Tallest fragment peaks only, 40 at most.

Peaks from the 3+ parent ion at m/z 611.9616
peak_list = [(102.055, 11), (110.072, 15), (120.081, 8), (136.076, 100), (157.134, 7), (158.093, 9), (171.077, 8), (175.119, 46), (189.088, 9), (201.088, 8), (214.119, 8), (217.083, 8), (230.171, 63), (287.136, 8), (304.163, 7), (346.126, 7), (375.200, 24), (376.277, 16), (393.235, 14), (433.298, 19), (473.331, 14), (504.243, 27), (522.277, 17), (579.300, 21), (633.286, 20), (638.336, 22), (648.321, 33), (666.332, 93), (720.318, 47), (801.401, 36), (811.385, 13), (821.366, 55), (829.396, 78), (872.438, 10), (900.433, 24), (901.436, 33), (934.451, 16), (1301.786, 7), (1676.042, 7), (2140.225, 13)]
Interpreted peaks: {"175.12": "y1+", "304.16": "y2+", "375.20": "y3+", "504.24": "y4+", "633.29": "y5+", "720.32": "y6+", "821.37": "y7+", "934.45": "y8+", "393.24": "b1+", "522.28": "b2+", "579.30": "b3+", "666.33": "b4+", "829.40": "b5+", "900.43": "b6+", "158.09": "y1-NH3+", "287.14": "y2-NH3+", "648.32": "b4-H2O+", "811.39": "b5-H2O+", "638.34": "a4+", "801.40": "a5+", "872.44": "a6+", "171.08": "TS-H2O internal", "189.09": "TS internal", "201.09": "EA internal", "217.08": "SE internal", "346.13": "SEE internal", "102.06": "imm(E)", "136.08": "imm(Y)", "230.17": "cleaved tag"}
Peptide call: [TMT6plex]-YEGSYALTSEEAER, probability 99%
Mods: a TMT 6/10/11-plex tag on the N-terminus
Chemical formula: C76[13C]4H121N18[15N]O30
Intensity explained: 85%
Cleavages seen: 13 of 13
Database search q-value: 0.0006
Protein match: Caveolae-associated protein 2 (CAVIN2, O95810)
Residues: 395-408

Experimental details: The biological source of the sample is Homo sapiens. The digesting enzyme was trypsin. Instrument for these spectra: Q Exactive HF-X. The software merged each recognised isotope cluster into one peak at charge 1.